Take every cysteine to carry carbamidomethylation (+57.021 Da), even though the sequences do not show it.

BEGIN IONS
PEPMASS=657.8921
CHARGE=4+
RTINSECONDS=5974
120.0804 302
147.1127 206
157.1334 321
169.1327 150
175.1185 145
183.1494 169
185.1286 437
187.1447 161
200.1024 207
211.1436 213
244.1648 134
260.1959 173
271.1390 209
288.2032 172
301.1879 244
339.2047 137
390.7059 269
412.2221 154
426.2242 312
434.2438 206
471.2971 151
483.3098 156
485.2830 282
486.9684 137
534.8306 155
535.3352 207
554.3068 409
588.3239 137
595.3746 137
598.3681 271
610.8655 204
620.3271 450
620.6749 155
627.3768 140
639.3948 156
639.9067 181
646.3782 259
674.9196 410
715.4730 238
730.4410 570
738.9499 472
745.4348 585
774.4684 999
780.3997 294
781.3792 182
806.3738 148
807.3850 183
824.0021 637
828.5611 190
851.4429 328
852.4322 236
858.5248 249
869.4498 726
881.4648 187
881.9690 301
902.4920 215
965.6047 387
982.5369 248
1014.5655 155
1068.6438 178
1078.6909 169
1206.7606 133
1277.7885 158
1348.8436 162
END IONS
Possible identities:
1) LAAQQQGTALVAQAAQLHITLQLIK (confidence 90%)
Theoretical neutral mass: 2627.5123 Da
Precursor mass error: +10.3 ppm
Share of listed intensity explained: 52%
Cleavages seen: 15 of 24
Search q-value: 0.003
Source protein: Rhoptry kinase family protein ROP40 (Incomplete catalytic triad) (ROP40, S8G8N6)
Protein's organism: Toxoplasma gondii
Measured neutral mass: 2627.539 Da
What each peak is: 147.1127 y1, 157.1334 a2, 185.1286 b2, 187.1447 y3++, 200.1024 int(AQ), 260.1959 y2, 271.1390 int(AAQ), 483.3098 y8++, 595.3746 y10-NH3++, 639.3948 y11++, 674.9196 y12++, 715.4730 y6, 730.4410 y13-NH3++, 738.9499 y13++, 774.4684 y14++, 780.3997 b8-H2O, 781.3792 b8-NH3, 824.0021 y15++, 828.5611 y7, 851.4429 b9-H2O, 852.4322 b9-NH3, 869.4498 b9, 965.6047 y8, 982.5369 b10, 1078.6909 y9, 1206.7606 y10, 1277.7885 y11, 1348.8436 y12

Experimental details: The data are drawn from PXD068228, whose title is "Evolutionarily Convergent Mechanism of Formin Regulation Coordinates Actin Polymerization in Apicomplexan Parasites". Sample organism: Toxoplasma gondii ME49. The sample: strain: ME49; extract: in-gel tryptic digest. The protein sample was treated with trypsin for digestion. Measured on Orbitrap Eclipse.